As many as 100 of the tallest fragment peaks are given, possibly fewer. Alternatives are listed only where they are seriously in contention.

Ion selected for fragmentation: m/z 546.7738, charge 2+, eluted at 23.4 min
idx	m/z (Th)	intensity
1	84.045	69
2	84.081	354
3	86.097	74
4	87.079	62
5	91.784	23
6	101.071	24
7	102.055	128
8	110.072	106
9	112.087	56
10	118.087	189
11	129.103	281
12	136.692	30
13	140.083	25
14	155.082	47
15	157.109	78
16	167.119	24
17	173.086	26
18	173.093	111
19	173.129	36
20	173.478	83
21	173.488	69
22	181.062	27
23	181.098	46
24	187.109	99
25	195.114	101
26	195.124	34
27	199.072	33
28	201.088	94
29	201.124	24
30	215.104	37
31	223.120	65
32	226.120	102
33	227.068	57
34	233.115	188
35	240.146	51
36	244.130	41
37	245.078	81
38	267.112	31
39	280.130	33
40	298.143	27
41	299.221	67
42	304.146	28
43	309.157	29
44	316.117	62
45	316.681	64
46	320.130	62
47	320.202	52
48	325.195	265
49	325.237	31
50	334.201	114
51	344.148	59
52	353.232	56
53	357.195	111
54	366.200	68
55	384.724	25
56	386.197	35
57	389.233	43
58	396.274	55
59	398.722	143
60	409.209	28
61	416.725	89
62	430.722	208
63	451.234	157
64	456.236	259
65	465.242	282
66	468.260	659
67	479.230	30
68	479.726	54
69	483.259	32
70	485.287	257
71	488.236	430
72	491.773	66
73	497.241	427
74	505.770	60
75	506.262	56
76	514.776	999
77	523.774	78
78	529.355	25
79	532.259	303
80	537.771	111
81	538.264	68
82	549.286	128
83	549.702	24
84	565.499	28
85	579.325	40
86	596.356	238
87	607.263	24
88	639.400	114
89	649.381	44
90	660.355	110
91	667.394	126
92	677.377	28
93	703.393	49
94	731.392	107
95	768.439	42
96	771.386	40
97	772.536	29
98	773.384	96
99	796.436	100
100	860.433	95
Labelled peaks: 118.087 y1, 233.115 y2, 304.146 b2, 532.259 b4, 660.355 b5, 731.392 b6, 366.200 b6^2, 860.433 b7, 430.722 b7^2, 488.236 b8^2, 215.104 y2-H2O, 344.148 y3-H2O, 386.197 y7-H2O^2, 240.146 b2-CH4SO, 353.232 b3-CH4SO, 468.260 b4-CH4SO, 596.356 b5-CH4SO, 667.394 b6-CH4SO, 357.195 b6-H2O^2, 796.436 b7-CH4SO, 479.230 b8-H2O^2, 479.726 b8-NH3^2, 389.233 a3, 703.393 a6, 514.776 parent-CH4SO^2, 537.771 parent-H2O^2, 538.264 parent-NH3^2, 316.117 int. AED, 84.045 imm(E-H2O), 84.081 imm(K-NH3), 86.097 imm(L/I), 102.055 imm(E), 112.087 imm(R-NH3)
Top candidate: RM(ox)IDKAEDV
Chance of being right: 99%
Chemical formula: C44H77N13O17S; Calculated monoisotopic mass: 1091.5281 Da; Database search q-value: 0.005; From protein: Patatin-like phospholipase domain-containing protein 6 (PNPLA6, Q8IY17); Location: 562-570; Taxon: Homo sapiens; Residues whose order the peaks leave open: R1-M2, I3-D4

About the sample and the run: Biological source: Homo sapiens. Peptides analyzed as is, no protease digest. The mass spectrometer used was Orbitrap Fusion, with HCD as the fragmentation method.